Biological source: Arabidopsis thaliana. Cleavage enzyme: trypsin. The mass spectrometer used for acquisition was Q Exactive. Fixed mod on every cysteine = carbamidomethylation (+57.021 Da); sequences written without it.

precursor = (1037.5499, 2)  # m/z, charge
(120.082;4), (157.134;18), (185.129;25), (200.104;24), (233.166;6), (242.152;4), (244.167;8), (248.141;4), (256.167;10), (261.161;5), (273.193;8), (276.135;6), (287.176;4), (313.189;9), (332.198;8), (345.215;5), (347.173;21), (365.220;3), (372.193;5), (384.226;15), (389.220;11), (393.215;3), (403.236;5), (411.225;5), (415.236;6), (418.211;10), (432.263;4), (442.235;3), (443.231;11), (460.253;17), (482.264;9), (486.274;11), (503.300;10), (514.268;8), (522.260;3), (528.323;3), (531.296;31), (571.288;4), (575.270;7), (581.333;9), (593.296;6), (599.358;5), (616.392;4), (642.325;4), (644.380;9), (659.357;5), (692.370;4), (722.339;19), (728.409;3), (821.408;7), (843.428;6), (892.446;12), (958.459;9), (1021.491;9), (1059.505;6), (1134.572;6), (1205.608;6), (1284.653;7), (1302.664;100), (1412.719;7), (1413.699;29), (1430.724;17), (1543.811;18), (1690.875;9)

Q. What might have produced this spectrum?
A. {"AIAQFIQPALEAVFDDTPK": "high, 99%"}

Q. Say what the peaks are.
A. 120.082 is imm(F) | 157.134 is a2 | 185.129 is b2 | 200.104 is AQ internal | 233.166 is FI-CO internal | 242.152 is IQ internal | 244.167 is y2 | 248.141 is QF-CO internal | 256.167 is b3 | 261.161 is FI internal | 276.135 is QF internal | 313.189 is IAQ internal | 345.215 is y3 | 347.173 is AQF internal | 384.226 is b4 | 389.220 is QFI internal | 411.225 is PALE internal | 442.235 is y4-H2O | 482.264 is PALEA internal | 486.274 is FIQP internal | 503.300 is a5 | 514.268 is b5-NH3 | 531.296 is b5 | 575.270 is y5 | 581.333 is PALEAV internal | 644.380 is b6 | 722.339 is y6 | 821.408 is y7 | 892.446 is y8 | 1021.491 is y9 | 1134.572 is y10 | 1205.608 is y11 | 1284.653 is y12-H2O | 1302.664 is y12 | 1412.719 is y13-H2O | 1413.699 is y13-NH3 | 1430.724 is y13 | 1543.811 is y14 | 1690.875 is y15

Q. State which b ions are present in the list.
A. b2, b3, b4, b5 and b6.